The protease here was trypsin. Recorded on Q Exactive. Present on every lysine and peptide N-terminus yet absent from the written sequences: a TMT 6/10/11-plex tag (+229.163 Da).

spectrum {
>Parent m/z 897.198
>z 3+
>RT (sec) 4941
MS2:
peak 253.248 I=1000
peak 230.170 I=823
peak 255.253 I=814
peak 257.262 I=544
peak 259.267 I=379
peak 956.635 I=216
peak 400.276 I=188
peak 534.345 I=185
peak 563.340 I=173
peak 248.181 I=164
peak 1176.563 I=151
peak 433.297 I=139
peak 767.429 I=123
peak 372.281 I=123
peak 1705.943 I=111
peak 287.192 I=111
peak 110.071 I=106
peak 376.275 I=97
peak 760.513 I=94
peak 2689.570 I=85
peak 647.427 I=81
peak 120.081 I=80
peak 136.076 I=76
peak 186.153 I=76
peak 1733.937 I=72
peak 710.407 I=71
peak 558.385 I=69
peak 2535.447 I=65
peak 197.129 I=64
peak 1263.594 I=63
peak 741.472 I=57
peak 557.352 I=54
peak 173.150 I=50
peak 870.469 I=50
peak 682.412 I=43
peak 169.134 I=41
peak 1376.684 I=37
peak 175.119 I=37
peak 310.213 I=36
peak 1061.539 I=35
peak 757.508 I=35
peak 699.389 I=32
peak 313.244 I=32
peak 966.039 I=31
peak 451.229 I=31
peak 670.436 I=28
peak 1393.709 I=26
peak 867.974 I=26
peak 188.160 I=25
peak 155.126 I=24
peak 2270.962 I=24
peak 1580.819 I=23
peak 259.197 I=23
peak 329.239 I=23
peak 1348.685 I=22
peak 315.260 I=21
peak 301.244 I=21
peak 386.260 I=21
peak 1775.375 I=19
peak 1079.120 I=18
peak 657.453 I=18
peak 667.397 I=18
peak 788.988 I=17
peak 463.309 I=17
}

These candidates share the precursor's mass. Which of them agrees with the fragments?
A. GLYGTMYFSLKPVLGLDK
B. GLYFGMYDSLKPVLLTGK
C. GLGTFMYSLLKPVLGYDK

B

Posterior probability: 99%
Labelled peaks: {"120.08": "immonium F", "136.08": "immonium Y", "230.17": "tag ion", "259.20": "a1", "287.19": "b1", "310.21": "int. PVL", "372.28": "a2", "376.28": "y1", "400.28": "b2", "433.30": "y2", "534.35": "y3", "558.39": "int. SLK", "563.34": "b3", "647.43": "y4", "657.45": "y8^2+", "682.41": "a4", "710.41": "b4", "757.51": "y10^2+", "760.51": "y5", "767.43": "b5", "956.64": "y7", "1061.54": "b7", "1176.56": "b8", "1263.59": "b9", "1348.69": "a10", "1376.68": "b10", "1705.94": "a11", "1733.94": "b11", "2689.57": "prec"}